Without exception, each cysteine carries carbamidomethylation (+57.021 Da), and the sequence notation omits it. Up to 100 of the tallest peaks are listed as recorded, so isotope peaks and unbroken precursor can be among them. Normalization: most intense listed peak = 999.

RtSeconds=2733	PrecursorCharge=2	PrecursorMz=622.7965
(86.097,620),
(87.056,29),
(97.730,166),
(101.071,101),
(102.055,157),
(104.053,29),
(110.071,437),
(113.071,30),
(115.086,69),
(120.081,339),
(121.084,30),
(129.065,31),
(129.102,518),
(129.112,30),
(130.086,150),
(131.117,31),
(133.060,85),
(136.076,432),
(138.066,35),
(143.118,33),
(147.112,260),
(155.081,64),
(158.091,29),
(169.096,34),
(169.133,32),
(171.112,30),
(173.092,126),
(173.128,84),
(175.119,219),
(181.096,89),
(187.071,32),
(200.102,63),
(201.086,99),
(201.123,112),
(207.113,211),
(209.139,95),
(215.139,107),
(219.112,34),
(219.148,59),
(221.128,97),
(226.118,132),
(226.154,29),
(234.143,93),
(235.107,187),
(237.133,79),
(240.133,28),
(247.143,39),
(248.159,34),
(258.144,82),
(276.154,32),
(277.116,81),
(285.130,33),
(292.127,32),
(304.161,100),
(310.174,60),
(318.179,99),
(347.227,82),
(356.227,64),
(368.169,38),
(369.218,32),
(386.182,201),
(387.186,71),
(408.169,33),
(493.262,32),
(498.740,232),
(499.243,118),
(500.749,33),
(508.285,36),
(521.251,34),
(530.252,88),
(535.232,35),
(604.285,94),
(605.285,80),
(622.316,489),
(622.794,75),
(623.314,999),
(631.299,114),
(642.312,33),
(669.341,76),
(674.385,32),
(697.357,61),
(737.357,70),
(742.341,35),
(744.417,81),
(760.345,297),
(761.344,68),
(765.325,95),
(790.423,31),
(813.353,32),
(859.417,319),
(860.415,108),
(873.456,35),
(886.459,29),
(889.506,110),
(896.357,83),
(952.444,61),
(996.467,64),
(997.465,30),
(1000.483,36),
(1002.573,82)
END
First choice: TFHVETPEER, 0.99
Modified residues: none; Chemical formula: C54H81N15O19; Monoisotopic mass: 1243.5833 Da; Mass error: -3.9 ppm; Explained intensity: 29%; Bond coverage: 7 of 9; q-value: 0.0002; From protein: RAC-alpha serine/threonine-protein kinase (Akt1, P31750); Location: 87-96; Measured neutral mass: 1243.578 Da
Assignments:
110.07 → imm H
120.08 → imm F
859.42 → y7
760.35 → y6
498.74 → y8^2+
175.12 → y1
386.18 → b3
102.06 → imm E
499.24 → y8^2+ iso1
631.30 → y5
860.42 → y7 iso1
304.16 → y2
221.13 → a2
530.25 → y4
622.79 → parent^2+
387.19 → b3 iso1
761.34 → y6 iso1
996.47 → y8
368.17 → b3-18
742.34 → y6-18
129.11 → imm R
121.08 → imm F iso1
997.47 → y8 iso1
158.09 → y1-17

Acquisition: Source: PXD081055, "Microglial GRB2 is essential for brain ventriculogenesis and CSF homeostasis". Species of origin: Mus musculus. The digestion used trypsin. The instrument in this experiment was Q Exactive Plus; ions were fragmented by HCD.